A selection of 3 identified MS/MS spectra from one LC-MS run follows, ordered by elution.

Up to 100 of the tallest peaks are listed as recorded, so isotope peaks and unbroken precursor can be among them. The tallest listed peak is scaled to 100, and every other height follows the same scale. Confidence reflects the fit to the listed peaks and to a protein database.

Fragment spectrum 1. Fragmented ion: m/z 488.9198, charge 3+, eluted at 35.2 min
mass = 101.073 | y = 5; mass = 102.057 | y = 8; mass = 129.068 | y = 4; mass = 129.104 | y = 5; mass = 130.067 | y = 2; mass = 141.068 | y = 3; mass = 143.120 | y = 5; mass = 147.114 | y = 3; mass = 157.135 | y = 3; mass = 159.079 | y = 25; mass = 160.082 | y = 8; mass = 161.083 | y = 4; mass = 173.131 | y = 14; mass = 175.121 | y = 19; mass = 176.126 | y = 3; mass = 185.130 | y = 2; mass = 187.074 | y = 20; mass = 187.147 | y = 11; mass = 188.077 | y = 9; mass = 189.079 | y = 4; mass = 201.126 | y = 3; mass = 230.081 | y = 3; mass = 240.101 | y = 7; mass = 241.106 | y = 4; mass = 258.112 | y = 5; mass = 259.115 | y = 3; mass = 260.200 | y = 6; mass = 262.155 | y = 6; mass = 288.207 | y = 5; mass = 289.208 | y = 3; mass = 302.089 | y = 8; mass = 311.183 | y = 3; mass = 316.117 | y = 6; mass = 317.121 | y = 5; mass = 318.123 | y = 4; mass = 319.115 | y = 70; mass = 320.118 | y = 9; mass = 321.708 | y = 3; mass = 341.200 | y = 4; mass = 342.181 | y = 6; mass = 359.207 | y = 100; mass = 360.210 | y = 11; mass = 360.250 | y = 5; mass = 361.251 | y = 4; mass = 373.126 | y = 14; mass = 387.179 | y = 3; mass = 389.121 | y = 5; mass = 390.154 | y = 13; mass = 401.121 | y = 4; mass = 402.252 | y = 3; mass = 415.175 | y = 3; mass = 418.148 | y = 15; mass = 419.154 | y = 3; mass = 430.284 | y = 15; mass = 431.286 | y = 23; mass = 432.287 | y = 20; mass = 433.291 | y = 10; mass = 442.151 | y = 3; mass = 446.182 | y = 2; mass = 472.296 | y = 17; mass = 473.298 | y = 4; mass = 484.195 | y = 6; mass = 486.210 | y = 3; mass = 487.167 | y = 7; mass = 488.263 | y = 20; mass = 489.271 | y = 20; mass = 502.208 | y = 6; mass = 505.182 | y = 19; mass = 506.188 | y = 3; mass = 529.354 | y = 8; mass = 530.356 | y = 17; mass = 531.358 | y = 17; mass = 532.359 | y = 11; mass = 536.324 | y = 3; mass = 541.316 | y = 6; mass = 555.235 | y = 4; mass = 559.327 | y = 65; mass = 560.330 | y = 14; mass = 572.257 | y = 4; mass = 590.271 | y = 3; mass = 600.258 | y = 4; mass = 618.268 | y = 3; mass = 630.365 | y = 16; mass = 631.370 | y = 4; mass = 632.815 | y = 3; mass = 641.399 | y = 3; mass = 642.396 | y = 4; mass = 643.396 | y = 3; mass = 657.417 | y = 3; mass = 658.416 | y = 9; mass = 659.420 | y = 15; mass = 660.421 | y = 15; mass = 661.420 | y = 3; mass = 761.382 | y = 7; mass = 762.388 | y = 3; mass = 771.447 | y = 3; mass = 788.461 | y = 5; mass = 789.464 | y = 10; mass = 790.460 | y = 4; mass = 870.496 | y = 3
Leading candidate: SIM(ox)AHTGSQTFLR
Confidence: fairly confident, 90%
Chemical formula: C62H101N19O20S
Backbone bonds with an ion: 4 of 12
Order not shown by the fragments: S1-I2, M3-Q9, T10-F11
Matched peaks: {"175.121": "y1+", "288.207": "y2+", "536.324": "y4+", "632.815": "y11++", "201.126": "b2+", "173.131": "a2+", "101.073": "imm(Q)", "176.126": "y1+ isotope"}

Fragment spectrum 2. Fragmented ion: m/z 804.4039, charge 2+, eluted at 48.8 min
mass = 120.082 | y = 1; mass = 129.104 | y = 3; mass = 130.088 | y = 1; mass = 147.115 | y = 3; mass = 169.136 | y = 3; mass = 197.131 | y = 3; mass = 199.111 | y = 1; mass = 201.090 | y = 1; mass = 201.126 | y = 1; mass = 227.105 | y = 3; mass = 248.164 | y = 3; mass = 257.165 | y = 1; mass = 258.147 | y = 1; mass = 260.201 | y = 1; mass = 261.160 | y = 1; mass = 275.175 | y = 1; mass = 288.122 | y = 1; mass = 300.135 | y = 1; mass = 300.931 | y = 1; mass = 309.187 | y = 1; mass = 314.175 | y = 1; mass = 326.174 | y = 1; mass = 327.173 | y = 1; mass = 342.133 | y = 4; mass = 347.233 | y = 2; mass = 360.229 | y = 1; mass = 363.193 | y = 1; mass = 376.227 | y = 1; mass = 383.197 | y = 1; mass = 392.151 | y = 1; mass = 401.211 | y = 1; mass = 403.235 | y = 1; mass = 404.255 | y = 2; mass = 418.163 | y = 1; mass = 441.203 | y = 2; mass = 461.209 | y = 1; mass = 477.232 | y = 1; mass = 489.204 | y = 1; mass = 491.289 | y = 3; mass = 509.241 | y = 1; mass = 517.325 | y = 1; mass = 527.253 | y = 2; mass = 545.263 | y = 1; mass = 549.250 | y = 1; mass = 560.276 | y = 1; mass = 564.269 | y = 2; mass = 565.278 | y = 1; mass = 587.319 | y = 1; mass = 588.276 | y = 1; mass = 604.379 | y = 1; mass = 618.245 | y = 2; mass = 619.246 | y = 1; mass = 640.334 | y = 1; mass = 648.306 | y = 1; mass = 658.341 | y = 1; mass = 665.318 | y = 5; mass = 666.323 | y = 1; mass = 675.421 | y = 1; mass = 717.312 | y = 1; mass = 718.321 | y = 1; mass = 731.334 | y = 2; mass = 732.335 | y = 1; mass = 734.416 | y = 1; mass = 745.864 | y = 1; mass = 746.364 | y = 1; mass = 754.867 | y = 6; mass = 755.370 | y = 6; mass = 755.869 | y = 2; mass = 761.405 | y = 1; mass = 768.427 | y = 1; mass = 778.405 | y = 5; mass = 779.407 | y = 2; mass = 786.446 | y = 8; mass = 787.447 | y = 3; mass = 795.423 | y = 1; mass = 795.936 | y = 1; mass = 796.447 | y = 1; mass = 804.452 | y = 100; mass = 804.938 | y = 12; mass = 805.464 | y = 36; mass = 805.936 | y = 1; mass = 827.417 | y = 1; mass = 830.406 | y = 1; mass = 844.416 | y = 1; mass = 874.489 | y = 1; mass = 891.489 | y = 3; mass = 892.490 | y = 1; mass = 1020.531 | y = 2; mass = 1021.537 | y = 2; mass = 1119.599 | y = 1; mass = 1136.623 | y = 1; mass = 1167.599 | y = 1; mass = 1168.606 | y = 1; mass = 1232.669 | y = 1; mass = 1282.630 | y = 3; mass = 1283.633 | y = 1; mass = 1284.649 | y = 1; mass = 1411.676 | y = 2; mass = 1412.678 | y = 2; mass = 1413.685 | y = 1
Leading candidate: VPEDFEIITSNDTK
Confidence: confident, 99%
Chemical formula: C70H110N16O27
Backbone bonds with an ion: 13 of 13
Order not shown by the fragments: none
Matched peaks: {"147.115": "y1+", "248.164": "y2+", "363.193": "y3+", "477.232": "y4+", "564.269": "y5+", "665.318": "y6+", "778.405": "y7+", "891.489": "y8+", "1020.531": "y9+", "1167.599": "y10+", "1282.630": "y11+", "1411.676": "y12+", "754.867": "y13++", "197.131": "b2+", "326.174": "b3+", "441.203": "b4+", "588.276": "b5+", "717.312": "b6+", "830.406": "b7+", "129.104": "y1-H2O+", "130.088": "y1-NH3+", "745.864": "y13-H2O++", "169.136": "a2+", "560.276": "a5+", "342.133": "int. PED", "392.151": "int. EDF", "418.163": "int. TSND", "489.204": "int. PEDF", "618.245": "int. PEDFE", "731.334": "int. PEDFEI", "120.082": "imm(F)", "565.278": "y5+ isotope", "619.246": "int. PEDFE isotope", "666.323": "y6+ isotope", "718.321": "b6+ isotope", "732.335": "int. PEDFEI isotope", "746.364": "y13-H2O++ isotope", "755.370": "y13++ isotope", "755.869": "y13++ 2nd isotope", "779.407": "y7+ isotope", "892.490": "y8+ isotope", "1021.537": "y9+ isotope", "1168.606": "y10+ isotope", "1283.633": "y11+ isotope", "1412.678": "y12+ isotope", "1413.685": "y12+ 2nd isotope"}

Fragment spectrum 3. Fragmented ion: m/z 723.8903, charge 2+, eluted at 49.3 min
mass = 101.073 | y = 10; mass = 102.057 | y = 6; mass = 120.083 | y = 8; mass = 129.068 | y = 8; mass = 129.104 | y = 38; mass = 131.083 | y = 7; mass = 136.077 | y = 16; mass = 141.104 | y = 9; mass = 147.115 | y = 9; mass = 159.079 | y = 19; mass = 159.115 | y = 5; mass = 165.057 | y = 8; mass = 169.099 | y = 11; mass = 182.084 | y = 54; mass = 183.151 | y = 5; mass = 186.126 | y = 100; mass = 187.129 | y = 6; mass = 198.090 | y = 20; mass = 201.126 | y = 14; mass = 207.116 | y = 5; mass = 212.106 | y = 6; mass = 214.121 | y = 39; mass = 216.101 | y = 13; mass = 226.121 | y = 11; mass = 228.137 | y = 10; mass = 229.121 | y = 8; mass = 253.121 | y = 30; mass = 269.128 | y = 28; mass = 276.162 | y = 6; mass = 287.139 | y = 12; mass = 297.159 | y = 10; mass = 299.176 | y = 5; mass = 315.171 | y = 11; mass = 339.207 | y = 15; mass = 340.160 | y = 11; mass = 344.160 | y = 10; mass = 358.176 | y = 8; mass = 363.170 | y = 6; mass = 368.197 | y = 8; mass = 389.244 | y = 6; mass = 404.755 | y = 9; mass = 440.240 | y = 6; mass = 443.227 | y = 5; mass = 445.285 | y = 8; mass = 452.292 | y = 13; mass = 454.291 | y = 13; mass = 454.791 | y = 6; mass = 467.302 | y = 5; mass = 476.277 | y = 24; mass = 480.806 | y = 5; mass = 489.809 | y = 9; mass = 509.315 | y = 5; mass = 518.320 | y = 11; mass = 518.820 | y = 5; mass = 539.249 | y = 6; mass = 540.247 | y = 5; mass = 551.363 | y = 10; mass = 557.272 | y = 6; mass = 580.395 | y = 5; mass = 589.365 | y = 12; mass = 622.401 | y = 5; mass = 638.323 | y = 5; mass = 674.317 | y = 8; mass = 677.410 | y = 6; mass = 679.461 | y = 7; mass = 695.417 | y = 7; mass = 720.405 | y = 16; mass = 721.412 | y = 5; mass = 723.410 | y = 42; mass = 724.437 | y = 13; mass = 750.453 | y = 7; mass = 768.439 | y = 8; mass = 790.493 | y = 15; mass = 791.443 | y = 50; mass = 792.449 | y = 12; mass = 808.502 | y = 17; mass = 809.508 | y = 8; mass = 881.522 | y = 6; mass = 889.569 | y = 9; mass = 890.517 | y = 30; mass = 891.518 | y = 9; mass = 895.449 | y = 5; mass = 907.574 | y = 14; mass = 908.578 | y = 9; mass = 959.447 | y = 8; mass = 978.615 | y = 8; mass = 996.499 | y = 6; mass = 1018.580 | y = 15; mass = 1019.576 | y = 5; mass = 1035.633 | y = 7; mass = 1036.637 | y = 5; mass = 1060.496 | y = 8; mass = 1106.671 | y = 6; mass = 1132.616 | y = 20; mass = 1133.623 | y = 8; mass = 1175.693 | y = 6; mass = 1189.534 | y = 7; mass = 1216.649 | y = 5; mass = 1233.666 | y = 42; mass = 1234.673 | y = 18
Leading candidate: NVTNQVAMLSLEK
Confidence: fairly confident, 90%
Chemical formula: C61H107N17O21S
Backbone bonds with an ion: 11 of 12
Order not shown by the fragments: N1-V2
Matched peaks: {"147.115": "y1+", "276.162": "y2+", "389.244": "y3+", "476.277": "y4+", "589.365": "y5+", "720.405": "y6+", "791.443": "y7+", "890.517": "y8+", "1018.580": "y9+", "1132.616": "y10+", "1233.666": "y11+", "214.121": "b2+", "315.171": "b3+", "557.272": "b5+", "129.104": "y1-H2O+", "1216.649": "y11-NH3+", "297.159": "b3-H2O+", "186.126": "a2+", "299.176": "int. QVA", "344.160": "int. TNQ", "443.227": "int. VTNQ", "101.073": "imm(Q)", "102.057": "imm(E)", "187.129": "a2+ isotope", "721.412": "y6+ isotope", "792.449": "y7+ isotope", "891.518": "y8+ isotope", "1019.576": "y9+ isotope", "1133.623": "y10+ isotope", "1234.673": "y11+ isotope"}

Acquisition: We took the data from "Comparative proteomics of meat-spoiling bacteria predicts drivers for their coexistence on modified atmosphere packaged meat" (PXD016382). Sample conditions: material: bacterial cells; medium: meat simulation medium; time: exponential growth phase. enzyme=trypsin. Instrument: Q Exactive HF-X (fragmentation by HCD).